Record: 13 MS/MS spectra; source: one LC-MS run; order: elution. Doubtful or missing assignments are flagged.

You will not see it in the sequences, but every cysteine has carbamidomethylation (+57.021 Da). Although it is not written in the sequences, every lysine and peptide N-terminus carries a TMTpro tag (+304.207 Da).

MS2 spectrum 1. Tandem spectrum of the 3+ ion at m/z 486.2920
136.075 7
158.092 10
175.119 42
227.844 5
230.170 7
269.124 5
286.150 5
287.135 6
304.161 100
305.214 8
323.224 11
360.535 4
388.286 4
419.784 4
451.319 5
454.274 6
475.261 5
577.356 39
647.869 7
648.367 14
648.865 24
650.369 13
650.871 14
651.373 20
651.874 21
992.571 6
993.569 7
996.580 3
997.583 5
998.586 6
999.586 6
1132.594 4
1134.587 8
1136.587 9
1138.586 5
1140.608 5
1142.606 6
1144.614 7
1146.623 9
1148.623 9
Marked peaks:
| m/z | ion |
|---|---|
| 175.119 | y1 +R |
| 304.161 | y2 +E |
| 419.784 | b2 2+ +TK |
| 577.356 | b5 2+ +VTD |
| 158.092 | y1-NH3 |
| 286.150 | y2-H2O |
| 287.135 | y2-NH3 |
| 305.214 | cleaved tag |
Rank 1: TKVTDER
Confidence: strong
Precursor error: -0.0 ppm | Matched intensity: 44% | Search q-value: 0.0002

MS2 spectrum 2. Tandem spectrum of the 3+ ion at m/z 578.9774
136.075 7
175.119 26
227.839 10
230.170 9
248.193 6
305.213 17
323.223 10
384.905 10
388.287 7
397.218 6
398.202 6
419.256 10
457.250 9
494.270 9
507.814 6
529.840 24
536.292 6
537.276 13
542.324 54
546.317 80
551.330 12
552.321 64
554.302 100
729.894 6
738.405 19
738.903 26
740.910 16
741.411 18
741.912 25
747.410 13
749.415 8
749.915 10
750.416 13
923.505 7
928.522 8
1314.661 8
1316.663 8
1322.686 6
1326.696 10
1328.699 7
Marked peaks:
| m/z | ion |
|---|---|
| 175.119 | y1 +R |
| 457.250 | y4 +PAN |
| 554.302 | y5 +P |
| 1316.663 | y8 +YKS[Phospho] |
| 419.256 | b1 +N |
| 507.814 | b3 2+ +YK |
| 537.276 | y5-NH3 |
| 542.324 | b4-H3PO4 2+ |
| 546.317 | parent-H3PO4 3+ |
| 136.075 | Imm-Y |
| 305.213 | cleaved tag |
Rank 1: NYKS[Phospho]PPANR
Confidence: very strong
Precursor error: -0.4 ppm | Matched intensity: 46% | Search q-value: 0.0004

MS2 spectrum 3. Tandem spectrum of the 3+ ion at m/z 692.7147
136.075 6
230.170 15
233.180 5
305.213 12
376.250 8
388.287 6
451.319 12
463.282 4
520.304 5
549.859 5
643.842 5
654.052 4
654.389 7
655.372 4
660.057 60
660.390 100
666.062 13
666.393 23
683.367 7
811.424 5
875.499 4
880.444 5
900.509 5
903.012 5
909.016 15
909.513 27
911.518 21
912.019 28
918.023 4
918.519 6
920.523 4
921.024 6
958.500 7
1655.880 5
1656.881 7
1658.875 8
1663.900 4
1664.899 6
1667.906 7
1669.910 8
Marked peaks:
| m/z | ion |
|---|---|
| 451.319 | y1 +K |
| 549.859 | y4 2+ +SQK |
| 376.250 | b1 +A |
| 463.282 | b2 +S |
| 520.304 | b3 +G |
| 683.367 | b4 +Y |
| 811.424 | b5 +Q |
| 880.444 | b6-H3PO4 |
| 655.372 | a4 |
| 660.057 | parent-H3PO4 3+ |
| 136.075 | Imm-Y |
| 305.213 | cleaved tag |
| 660.390 | parent-H3PO4 3+ isotope |
Rank 1: ASGYQS[Phospho]SQKK
Confidence: strong
Precursor error: -0.5 ppm | Matched intensity: 48% | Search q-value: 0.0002

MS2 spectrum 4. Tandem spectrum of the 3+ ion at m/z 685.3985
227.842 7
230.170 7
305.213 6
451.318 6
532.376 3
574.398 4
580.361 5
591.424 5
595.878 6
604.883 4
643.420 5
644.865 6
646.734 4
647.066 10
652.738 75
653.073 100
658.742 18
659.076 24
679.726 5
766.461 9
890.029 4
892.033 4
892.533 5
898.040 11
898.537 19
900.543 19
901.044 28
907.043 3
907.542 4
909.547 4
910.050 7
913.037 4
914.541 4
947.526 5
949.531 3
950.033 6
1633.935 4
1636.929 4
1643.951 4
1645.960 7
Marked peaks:
| m/z | ion |
|---|---|
| 451.318 | y1 +K |
| 580.361 | y2 +E |
| 766.461 | y4 +SV |
| 574.398 | b2 +LR |
| 644.865 | b5 2+ +S[Phospho]KD |
| 643.420 | b3-H3PO4 |
| 595.878 | b5-H3PO4 2+ |
| 652.738 | parent-H3PO4 3+ |
| 679.726 | parent-NH3 3+ |
| 305.213 | cleaved tag |
| 653.073 | parent-H3PO4 3+ isotope |
Rank 1: LRS[Phospho]KDSVEK
Confidence: very strong
Precursor error: -0.9 ppm | Matched intensity: 49% | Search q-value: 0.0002

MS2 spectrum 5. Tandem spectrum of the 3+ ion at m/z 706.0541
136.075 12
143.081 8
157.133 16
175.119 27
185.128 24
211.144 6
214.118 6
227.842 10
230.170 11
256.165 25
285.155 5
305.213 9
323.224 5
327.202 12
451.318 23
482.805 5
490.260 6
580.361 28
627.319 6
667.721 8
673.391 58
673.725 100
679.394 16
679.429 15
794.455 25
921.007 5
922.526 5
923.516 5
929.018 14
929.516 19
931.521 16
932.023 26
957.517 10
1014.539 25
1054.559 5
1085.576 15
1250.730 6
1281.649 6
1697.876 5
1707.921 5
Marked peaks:
| m/z | ion |
|---|---|
| 175.119 | y1 +R |
| 490.260 | y4 +SLD |
| 627.319 | y5 +H |
| 1054.559 | y9 |
| 1281.649 | y12-H3PO4 |
| 482.805 | b4-H3PO4 2+ |
| 922.526 | b12-H3PO4 2+ |
| 673.391 | parent-H3PO4 3+ |
| 305.213 | cleaved tag |
| 673.725 | parent-H3PO4 3+ isotope |
Rank 1: KSAS[Phospho]LSNLHSLDR
Confidence: weak
Alternative assignments: KS[Phospho]ASLSNLHSLDR (very weak)

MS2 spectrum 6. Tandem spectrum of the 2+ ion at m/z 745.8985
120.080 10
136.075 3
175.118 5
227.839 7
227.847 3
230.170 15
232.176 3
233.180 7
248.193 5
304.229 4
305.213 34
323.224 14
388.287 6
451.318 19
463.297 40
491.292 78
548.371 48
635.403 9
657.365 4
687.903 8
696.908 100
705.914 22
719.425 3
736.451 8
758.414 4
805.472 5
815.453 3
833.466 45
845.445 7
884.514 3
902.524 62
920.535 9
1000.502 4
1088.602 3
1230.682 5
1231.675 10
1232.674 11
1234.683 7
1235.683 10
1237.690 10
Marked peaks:
| m/z | ion |
|---|---|
| 451.318 | y1 +K |
| 548.371 | y2 +P |
| 635.403 | y3 +S |
| 736.451 | y4 +T |
| 1000.502 | y6 +PS[Phospho] |
| 491.292 | b1 +W |
| 719.425 | y4-NH3 |
| 805.472 | y5-H3PO4 |
| 902.524 | y6-H3PO4 |
| 657.365 | b3-H3PO4 |
| 758.414 | b4-H3PO4 |
| 845.445 | b5-H3PO4 |
| 463.297 | a1 |
| 696.908 | parent-H3PO4 2+ |
| 305.213 | cleaved tag |
Rank 1: WPS[Phospho]TSPK
Confidence: very strong
Precursor error: -0.2 ppm | Matched intensity: 65% | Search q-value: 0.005

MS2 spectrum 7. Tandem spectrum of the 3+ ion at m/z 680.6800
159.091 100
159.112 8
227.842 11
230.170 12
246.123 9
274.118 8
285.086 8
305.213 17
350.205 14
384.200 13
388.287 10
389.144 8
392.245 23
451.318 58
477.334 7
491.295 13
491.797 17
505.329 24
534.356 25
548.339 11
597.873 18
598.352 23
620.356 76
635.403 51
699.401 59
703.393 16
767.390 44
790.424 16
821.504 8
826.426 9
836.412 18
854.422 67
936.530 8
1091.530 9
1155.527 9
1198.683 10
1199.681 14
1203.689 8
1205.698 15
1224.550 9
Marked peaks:
| m/z | ion |
|---|---|
| 451.318 | y1 +K |
| 598.352 | y2 +M[Oxidation] |
| 699.401 | y3 +T |
| 350.205 | y3 2+ |
| 392.245 | b1 +S |
| 505.329 | b2 +I |
| 620.356 | b3 +D |
| 767.390 | b4 +M[Oxidation] |
| 854.422 | b5 +S |
| 1155.527 | b7 +WD |
| 534.356 | y2-CH4SO |
| 635.403 | y3-CH4SO |
| 821.504 | y5-CH4SO |
| 936.530 | y6-CH4SO |
| 703.393 | b4-CH4SO |
| 790.424 | b5-CH4SO |
| 836.412 | b5-H2O |
| 1091.530 | b7-CH4SO |
| 1224.550 | b8-H2O |
| 477.334 | a2 |
| 826.426 | a5 |
| 246.123 | int. SW-CO |
| 274.118 | int. SW |
| 389.144 | int. SWD |
| 159.091 | Imm-W |
| 305.213 | cleaved tag |
Rank 1: SIDM[Oxidation]SWDSVTM[Oxidation]K
Confidence: very strong
Precursor error: -0.9 ppm | Matched intensity: 81% | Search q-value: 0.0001

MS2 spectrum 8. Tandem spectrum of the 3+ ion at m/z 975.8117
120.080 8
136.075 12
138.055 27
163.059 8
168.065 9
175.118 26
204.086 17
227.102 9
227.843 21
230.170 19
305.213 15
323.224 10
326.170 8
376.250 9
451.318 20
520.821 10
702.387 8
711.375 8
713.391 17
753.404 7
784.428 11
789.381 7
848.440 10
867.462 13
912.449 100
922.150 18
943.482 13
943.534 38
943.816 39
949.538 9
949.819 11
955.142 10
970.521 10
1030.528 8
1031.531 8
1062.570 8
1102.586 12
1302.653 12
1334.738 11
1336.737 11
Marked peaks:
| m/z | ion |
|---|---|
| 175.118 | y1 +R |
| 713.391 | y6 |
| 784.428 | y7 +A |
| 1030.528 | y9-CH4SO |
| 520.821 | b4-H3PO4 2+ |
| 753.404 | b8-H3PO4 2+ |
| 867.462 | b10-H3PO4 2+ |
| 120.080 | Imm-F |
| 136.075 | Imm-Y |
| 305.213 | cleaved tag |
| 1031.531 | y9-CH4SO isotope |
Rank 1: KAYS[Phospho]FCGTVEYM[Oxidation]APEVVNR
Confidence: strong
Precursor error: +1.2 ppm | Matched intensity: 22% | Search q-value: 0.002

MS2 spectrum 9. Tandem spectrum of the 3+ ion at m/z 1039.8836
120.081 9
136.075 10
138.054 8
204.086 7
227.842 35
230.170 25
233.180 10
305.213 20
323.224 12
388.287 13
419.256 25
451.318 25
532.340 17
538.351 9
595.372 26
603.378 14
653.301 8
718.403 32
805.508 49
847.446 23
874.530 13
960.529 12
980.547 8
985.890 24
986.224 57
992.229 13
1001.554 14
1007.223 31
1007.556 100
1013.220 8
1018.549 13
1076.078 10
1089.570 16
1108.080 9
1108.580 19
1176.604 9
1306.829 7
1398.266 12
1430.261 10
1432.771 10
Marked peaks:
| m/z | ion |
|---|---|
| 451.318 | y1 +K |
| 538.351 | y2 +S |
| 595.372 | y3 +G |
| 805.508 | y5 +PL |
| 419.256 | b1 +N |
| 532.340 | b2 +L |
| 603.378 | b3 +A |
| 718.403 | b4 +D |
| 847.446 | b5 +E |
| 960.529 | b6 +I |
| 1089.570 | b7 +E |
| 1176.604 | b8 +S |
| 874.530 | y6-H3PO4 |
| 1306.829 | y7-H3PO4 |
| 1108.080 | b14-H3PO4 2+ |
| 1007.223 | parent-H3PO4 3+ |
| 1018.549 | parent-CH4SO 3+ |
| 136.075 | Imm-Y |
| 305.213 | cleaved tag |
| 1007.556 | parent-H3PO4 3+ isotope |
| 1108.580 | b14-H3PO4 2+ isotope |
Rank 1: NLADEIESYM[Oxidation]NLKS[Phospho]PLGSK
Confidence: very strong
Precursor error: +0.1 ppm | Matched intensity: 62% | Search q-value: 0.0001

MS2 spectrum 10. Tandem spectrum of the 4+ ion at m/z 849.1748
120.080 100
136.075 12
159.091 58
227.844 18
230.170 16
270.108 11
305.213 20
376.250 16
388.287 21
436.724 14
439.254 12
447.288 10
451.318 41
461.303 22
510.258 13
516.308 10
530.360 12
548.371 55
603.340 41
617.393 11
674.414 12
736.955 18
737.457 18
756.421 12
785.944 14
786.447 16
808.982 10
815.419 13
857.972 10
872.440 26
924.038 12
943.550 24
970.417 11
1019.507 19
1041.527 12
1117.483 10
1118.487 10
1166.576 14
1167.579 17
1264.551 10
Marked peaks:
| m/z | ion |
|---|---|
| 451.318 | y1 +K |
| 548.371 | y2 +P |
| 1041.527 | y7 |
| 785.944 | y9 2+ +PK |
| 857.972 | y11 2+ +GS |
| 376.250 | b1 +A |
| 447.288 | b2 +A |
| 970.417 | b7 |
| 1117.483 | b8 +F |
| 1264.551 | b9 +F |
| 530.360 | y2-H2O |
| 617.393 | y3-H3PO4 |
| 943.550 | y7-H3PO4 |
| 736.955 | y9-H3PO4 2+ |
| 808.982 | y11-H3PO4 2+ |
| 516.308 | b3-H2O |
| 603.340 | b4-H3PO4 |
| 815.419 | b6-H3PO4 |
| 872.440 | b7-H3PO4 |
| 1019.507 | b8-H3PO4 |
| 1166.576 | b9-H3PO4 |
| 270.108 | int. PDG |
| 674.414 | int. GSPK |
| 120.080 | Imm-F |
| 159.091 | Imm-W |
| 305.213 | cleaved tag |
| 737.457 | y9-H3PO4 2+ isotope |
| 786.447 | y9 2+ isotope |
| 1118.487 | b8 isotope |
| 1167.579 | b9-H3PO4 isotope |
Rank 1: AASS[Phospho]PDGFFWTQGSPKPGTAS[Phospho]PK
Confidence: weak
Alternative assignments: AAS[Phospho]SPDGFFWTQGSPKPGTAS[Phospho]PK (weak)

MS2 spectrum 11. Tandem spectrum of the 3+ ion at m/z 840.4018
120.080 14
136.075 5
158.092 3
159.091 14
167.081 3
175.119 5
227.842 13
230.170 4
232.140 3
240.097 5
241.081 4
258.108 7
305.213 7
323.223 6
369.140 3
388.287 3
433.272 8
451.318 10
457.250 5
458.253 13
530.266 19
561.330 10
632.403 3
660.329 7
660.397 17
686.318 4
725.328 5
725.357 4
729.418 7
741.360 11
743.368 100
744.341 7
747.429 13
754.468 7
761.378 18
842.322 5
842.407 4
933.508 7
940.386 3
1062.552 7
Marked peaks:
| m/z | ion |
|---|---|
| 175.119 | y1 +R |
| 232.140 | y2 +G |
| 530.266 | y6 |
| 940.386 | y10 |
| 433.272 | b1 +Q |
| 561.330 | b2 +Q |
| 660.397 | b3 +V |
| 747.429 | b4 +S |
| 933.508 | b5 +W |
| 1062.552 | b6 +E |
| 158.092 | y1-NH3 |
| 686.318 | y8-H3PO4 |
| 842.407 | y10-H3PO4 |
| 729.418 | b4-H2O |
| 632.403 | a3 |
| 120.080 | Imm-F |
| 159.091 | Imm-W |
| 305.213 | cleaved tag |
Rank 1: QQVSWEQEFLVGSS[Phospho]PGGSGR
Confidence: moderate
Alternative assignments: QQVSWEQEFLVGS[Phospho]SPGGSGR (very weak)

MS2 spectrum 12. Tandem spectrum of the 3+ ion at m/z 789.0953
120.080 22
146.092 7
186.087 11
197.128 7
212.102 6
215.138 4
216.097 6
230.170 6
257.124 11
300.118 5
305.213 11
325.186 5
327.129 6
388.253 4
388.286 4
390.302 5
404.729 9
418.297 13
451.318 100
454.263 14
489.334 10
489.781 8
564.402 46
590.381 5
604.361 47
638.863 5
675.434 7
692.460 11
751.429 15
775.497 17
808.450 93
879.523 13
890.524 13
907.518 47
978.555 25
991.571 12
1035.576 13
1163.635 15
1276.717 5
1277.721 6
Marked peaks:
| m/z | ion |
|---|---|
| 451.318 | y1 +K |
| 564.402 | y2 +I |
| 692.460 | y3 +Q |
| 418.297 | b1 +L |
| 489.334 | b2 +A |
| 604.361 | b3 +D |
| 751.429 | b4 +F |
| 808.450 | b5 +G |
| 907.518 | b6 +V |
| 978.555 | b7 +A |
| 1035.576 | b8 +G |
| 1163.635 | b9 +Q |
| 1276.717 | b10 +L |
| 675.434 | y3-NH3 |
| 775.497 | y4-H3PO4 |
| 388.253 | y4-H3PO4 2+ |
| 890.524 | y5-H3PO4 |
| 991.571 | y6-H3PO4 |
| 390.302 | a1 |
| 879.523 | a6 |
| 186.087 | int. GQ |
| 197.128 | int. LT-H2O |
| 215.138 | int. LT |
| 257.124 | int. AGQ |
| 120.080 | Imm-F |
| 305.213 | cleaved tag |
| 1277.721 | b10 isotope |
Rank 1: LADFGVAGQLTDT[Phospho]QIK
Confidence: very strong
Precursor error: +2.3 ppm | Matched intensity: 87% | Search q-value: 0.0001

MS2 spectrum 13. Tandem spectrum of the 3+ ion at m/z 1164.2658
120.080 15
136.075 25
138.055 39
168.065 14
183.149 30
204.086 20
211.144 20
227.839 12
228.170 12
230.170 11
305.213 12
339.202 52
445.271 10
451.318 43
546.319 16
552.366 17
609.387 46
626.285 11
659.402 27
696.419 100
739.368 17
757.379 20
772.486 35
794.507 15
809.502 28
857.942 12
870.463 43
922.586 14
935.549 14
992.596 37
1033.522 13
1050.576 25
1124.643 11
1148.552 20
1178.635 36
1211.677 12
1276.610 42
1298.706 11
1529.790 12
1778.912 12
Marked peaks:
| m/z | ion |
|---|---|
| 451.318 | y1 +K |
| 552.366 | y2 +T |
| 609.387 | y3 +G |
| 696.419 | y4 +S |
| 809.502 | y5 +I |
| 922.586 | y6 +L |
| 1124.643 | y8 +SD |
| 1211.677 | y9 +S |
| 1298.706 | y10 +S |
| 1529.790 | y13 +GSS |
| 757.379 | b4 |
| 870.463 | b5 +L |
| 1033.522 | b6 +Y |
| 1148.552 | b7 +D |
| 1276.610 | b8 +Q |
| 445.271 | b2-H3PO4 |
| 546.319 | b3-H3PO4 |
| 626.285 | b3-H2O |
| 659.402 | b4-H3PO4 |
| 739.368 | b4-H2O |
| 772.486 | b5-H3PO4 |
| 935.549 | b6-H3PO4 |
| 1050.576 | b7-H3PO4 |
| 1178.635 | b8-H3PO4 |
| 183.149 | int. PL-CO |
| 211.144 | int. PL |
| 339.202 | int. QPL |
| 120.080 | Imm-F |
| 136.075 | Imm-Y |
| 305.213 | cleaved tag |
Rank 1: S[Phospho]ATLLYDQPLQVFTGSSSSSDLISGTK
Confidence: strong
Precursor error: -0.6 ppm | Matched intensity: 81% | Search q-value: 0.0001

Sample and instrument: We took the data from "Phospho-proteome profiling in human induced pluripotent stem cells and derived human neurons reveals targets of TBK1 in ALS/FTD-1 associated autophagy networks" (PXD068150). Species of origin: Homo sapiens. Peptides were generated by digestion with trypsin. The spectra were recorded with HCD fragmentation.